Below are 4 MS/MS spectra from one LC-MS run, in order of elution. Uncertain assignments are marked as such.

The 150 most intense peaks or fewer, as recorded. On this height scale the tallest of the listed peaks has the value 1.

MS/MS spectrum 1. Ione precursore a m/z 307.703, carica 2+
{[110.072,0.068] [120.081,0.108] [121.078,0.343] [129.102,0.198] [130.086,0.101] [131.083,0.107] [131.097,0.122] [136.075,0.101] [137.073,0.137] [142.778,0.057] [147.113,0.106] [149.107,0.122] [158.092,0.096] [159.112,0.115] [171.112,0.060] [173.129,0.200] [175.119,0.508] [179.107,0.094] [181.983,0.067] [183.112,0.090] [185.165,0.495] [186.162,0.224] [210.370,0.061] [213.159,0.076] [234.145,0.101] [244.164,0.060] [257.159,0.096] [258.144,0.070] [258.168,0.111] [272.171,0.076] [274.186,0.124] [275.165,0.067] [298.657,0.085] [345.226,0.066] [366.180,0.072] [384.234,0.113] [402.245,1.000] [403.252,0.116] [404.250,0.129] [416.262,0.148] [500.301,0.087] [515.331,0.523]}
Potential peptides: unidentified
Observed mass: 613.391 Da

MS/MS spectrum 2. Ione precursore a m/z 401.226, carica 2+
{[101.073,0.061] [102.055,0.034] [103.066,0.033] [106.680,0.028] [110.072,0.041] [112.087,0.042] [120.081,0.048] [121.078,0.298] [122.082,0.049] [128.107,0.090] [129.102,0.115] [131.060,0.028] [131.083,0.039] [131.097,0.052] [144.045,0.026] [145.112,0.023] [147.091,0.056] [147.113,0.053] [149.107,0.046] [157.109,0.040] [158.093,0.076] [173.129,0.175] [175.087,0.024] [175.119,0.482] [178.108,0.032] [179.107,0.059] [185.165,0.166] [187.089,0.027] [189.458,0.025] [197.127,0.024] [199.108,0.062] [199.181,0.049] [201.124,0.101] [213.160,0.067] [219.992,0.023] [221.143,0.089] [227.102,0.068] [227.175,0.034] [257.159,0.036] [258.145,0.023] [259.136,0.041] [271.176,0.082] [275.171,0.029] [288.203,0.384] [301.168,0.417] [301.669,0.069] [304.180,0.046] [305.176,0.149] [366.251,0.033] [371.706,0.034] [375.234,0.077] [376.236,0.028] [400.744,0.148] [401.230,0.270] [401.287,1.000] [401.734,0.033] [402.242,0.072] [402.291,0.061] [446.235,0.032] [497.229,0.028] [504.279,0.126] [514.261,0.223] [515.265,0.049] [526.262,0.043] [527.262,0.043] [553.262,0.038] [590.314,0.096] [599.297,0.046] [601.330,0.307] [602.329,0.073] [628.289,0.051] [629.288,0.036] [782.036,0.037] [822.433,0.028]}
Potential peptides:
* VTPEVTR, weak, 50%
* SLPESLR, very weak, 15%
Observed mass: 800.437 Da
Ion assignments for the leading candidate: [(175.119, "y1"), (375.234, "y3"), (504.279, "y4"), (601.330, "y5"), (301.168, "y5(2+)"), (201.124, "b2"), (157.109, "y1-18"), (158.093, "y1-17"), (259.136, "y2-17"), (173.129, "a2"), (102.055, "immonium E"), (112.087, "immonium R-17"), (301.669, "y5(2+) iso1"), (376.236, "y3 iso1"), (602.329, "y5 iso1")]

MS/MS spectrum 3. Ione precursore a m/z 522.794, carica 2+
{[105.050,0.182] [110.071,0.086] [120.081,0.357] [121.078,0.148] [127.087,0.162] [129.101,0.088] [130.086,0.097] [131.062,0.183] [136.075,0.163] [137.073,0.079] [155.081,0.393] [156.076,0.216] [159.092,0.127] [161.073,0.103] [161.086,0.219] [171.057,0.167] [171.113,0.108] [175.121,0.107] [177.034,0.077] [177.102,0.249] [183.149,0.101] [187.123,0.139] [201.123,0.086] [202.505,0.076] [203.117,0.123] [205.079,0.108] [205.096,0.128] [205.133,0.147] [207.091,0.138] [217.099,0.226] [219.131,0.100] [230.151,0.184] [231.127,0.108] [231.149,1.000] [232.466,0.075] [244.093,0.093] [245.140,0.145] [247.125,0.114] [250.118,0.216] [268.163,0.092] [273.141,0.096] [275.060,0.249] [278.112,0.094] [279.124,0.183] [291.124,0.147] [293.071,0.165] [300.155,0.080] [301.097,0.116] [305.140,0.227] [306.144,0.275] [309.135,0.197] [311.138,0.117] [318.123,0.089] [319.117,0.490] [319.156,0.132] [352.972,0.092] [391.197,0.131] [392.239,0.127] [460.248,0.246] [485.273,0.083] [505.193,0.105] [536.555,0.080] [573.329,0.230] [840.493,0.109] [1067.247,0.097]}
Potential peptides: unassigned
Observed mass: 1043.573 Da

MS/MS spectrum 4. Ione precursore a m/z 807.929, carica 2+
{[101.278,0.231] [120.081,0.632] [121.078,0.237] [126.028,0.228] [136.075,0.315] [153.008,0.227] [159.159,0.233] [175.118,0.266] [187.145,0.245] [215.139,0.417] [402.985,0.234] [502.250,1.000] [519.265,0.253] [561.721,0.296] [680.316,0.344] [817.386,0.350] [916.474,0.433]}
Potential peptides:
* LTLEEIVESVPEEK, strong, 90%
Theoretical neutral mass: 1613.8400 Da | Observed mass: 1613.843 Da | Order not fixed by the main ion series: L1-T2, L3-I6, E8-V10, P11-K14
Ion assignments: [(502.250, "y4"), (817.386, "y7"), (916.474, "y8"), (215.139, "b2"), (187.145, "a2")]

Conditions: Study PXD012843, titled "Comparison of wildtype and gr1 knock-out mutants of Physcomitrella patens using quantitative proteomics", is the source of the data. Taxon: Physcomitrium patens. Recorded for this sample: material: protonema; treatment: low light; mixed genotypes: wild type background (plastid roGFP2 sensor line) and gr1 knockout. The proteins underwent trypsin digestion. For these measurements the instrument was Q Exactive and fragmentation was done by HCD.